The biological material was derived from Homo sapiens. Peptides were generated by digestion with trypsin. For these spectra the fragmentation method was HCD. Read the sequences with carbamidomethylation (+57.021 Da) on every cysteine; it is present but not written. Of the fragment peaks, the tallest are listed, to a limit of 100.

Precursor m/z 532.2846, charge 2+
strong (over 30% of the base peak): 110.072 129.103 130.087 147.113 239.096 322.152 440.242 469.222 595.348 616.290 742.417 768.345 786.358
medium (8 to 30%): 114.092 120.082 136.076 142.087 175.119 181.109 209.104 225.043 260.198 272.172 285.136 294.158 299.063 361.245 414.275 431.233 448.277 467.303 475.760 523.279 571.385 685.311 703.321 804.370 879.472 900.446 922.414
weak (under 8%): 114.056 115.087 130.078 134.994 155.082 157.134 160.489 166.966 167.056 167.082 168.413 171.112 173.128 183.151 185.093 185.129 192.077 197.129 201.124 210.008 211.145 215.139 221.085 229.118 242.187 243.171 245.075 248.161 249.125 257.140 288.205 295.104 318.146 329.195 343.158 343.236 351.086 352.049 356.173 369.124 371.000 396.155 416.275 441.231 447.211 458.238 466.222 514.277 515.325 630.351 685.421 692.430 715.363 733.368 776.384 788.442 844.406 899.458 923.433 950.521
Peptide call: [+42.0106]-AAHFFSTLK [99%]
Calculated mass: 1062.5498 Da; Precursor error: +4.5 ppm; Protein: Acylglycerol kinase, mitochondrial (AGK, Q53H12); Protein's organism: Homo sapiens
Assignments: 110.07 immonium H | 114.06 b1 | 120.08 immonium F | 129.10 y1-H2O | 130.09 y1-NH3 | 147.11 y1 | 167.08 b2-H2O | 181.11 int(AH-CO) | 185.09 b2 | 197.13 int(TL-H2O) | 209.10 int(AH) | 215.14 int(TL) | 242.19 y2-H2O | 243.17 y2-NH3 | 257.14 int(HF-CO) | 260.20 y2 | 285.14 int(HF) | 294.16 a3 | 322.15 b3 | 343.16 b6-H2O++ | 343.24 y3-H2O | 356.17 int(AHF) | 361.25 y3 | 431.23 y7-H2O++ | 440.24 y7++ | 448.28 y4 | 469.22 b4 | 475.76 y8++ | 523.28 prec-H2O++ | 595.35 y5 | 616.29 b5 | 685.31 b6-H2O | 703.32 b6 | 742.42 y6 | 786.36 b7-H2O | 804.37 b7 | 879.47 y7 | 950.52 y8